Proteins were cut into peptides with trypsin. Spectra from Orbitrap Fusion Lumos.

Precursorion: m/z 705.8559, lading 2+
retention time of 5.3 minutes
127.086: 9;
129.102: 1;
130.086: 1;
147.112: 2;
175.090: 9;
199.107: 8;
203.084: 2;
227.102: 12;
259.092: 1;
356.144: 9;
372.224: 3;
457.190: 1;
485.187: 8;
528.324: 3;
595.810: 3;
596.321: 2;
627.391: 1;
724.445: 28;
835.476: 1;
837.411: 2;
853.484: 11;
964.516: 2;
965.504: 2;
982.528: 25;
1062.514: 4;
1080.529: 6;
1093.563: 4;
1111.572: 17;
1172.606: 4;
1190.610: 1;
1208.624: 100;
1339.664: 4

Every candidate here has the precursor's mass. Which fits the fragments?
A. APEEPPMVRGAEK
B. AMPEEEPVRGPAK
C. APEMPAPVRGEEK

B, AMPEEEPVRGPAK.

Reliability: 0.99
Peak annotations:
* 129.102 = y1-H2O+
* 130.086 = y1-NH3+
* 147.112 = y1+
* 175.090 = a2+
* 199.107 = int PE-CO
* 203.084 = b2+
* 227.102 = int PE
* 259.092 = int EE
* 356.144 = int PEE
* 372.224 = y4+
* 485.187 = int PEEE
* 528.324 = y5+
* 595.810 = y11-H2O++
* 627.391 = y6+
* 724.445 = y7+
* 835.476 = y8-H2O+
* 853.484 = y8+
* 964.516 = y9-H2O+
* 965.504 = y9-NH3+
* 982.528 = y9+
* 1093.563 = y10-H2O+
* 1111.572 = y10+
* 1190.610 = y11-H2O+
* 1208.624 = y11+
* 1339.664 = y12+